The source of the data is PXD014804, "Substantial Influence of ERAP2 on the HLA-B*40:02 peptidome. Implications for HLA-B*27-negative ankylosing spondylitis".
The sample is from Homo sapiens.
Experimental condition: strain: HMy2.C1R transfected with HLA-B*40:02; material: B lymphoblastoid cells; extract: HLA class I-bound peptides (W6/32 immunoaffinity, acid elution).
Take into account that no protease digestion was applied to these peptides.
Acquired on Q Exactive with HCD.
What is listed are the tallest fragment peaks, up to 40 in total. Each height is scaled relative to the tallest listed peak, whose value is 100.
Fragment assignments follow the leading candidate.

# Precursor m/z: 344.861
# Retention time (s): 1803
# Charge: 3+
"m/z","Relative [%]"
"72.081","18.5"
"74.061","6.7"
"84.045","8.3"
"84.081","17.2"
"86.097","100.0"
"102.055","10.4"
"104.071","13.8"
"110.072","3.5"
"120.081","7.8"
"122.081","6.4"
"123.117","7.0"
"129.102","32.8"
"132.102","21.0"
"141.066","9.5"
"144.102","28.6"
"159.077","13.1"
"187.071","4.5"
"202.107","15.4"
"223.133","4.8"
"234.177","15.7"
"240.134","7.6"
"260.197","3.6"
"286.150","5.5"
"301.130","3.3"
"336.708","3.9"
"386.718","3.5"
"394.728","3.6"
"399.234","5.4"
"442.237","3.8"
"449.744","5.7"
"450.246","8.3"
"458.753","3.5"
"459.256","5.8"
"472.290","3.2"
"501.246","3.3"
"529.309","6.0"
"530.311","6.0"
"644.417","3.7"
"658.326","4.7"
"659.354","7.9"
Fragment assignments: 132.10 = y(1) | 286.15 = b(2) | 442.24 = b(8)-H2O²⁺ | 72.08 = immonium V | 74.06 = immonium T | 84.05 = immonium E-H2O | 84.08 = immonium K-NH3 | 86.10 = immonium L/I | 102.06 = immonium E
Sequence: REKEVSATL
Estimated confidence: 0.40
Alternative assignments: SASKREEIL - 0.10; something unlisted - 0.50
Precursor neutral mass: 1031.561 Da